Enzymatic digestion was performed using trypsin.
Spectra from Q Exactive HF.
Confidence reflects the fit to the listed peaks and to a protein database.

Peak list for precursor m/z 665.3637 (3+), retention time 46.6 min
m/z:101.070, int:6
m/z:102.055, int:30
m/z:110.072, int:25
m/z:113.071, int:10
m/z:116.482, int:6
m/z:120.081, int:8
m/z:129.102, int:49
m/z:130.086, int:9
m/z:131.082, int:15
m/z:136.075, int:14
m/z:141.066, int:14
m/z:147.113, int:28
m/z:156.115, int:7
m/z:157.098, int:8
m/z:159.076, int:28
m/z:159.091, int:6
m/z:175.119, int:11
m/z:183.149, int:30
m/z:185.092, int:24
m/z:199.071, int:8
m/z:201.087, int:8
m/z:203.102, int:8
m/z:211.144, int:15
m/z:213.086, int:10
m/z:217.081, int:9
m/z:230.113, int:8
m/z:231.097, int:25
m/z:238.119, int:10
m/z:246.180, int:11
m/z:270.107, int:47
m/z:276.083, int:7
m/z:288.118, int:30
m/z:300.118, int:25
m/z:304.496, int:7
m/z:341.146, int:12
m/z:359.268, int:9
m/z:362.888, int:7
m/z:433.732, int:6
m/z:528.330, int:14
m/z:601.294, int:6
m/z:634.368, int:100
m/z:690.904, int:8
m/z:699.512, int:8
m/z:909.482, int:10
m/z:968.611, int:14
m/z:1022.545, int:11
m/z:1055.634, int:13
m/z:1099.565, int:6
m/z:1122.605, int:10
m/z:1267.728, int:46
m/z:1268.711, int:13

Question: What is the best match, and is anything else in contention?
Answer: ASEAASPLPDSPGDKLVIVK, probability 99%

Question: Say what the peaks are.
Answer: 102.055: E immonium; 129.102: y(1)-H2O; 130.086: y(1)-NH3; 131.082: a(2); 141.066: b(2)-H2O; 147.113: y(1); 157.098: int. SP-CO; 159.076: b(2); 183.149: int. PL-CO; 185.092: int. SP; 199.071: int. SE-H2O; 201.087: int. EA; 211.144: int. PL; 213.086: int. PD; 217.081: int. SE; 230.113: int. AAS; 246.180: y(2); 270.107: b(3)-H2O; 288.118: b(3); 300.118: int. PDS; 341.146: b(4)-H2O; 359.268: y(3); 528.330: y(10)²⁺; 634.368: y(12)²⁺; 690.904: y(13)²⁺; 699.512: y(6); 968.611: y(9); 1055.634: y(10); 1267.728: y(12)

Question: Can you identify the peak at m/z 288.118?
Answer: m/z 288.118 is due to b(3), that is, the first 3 residues (ASE), charge 1+.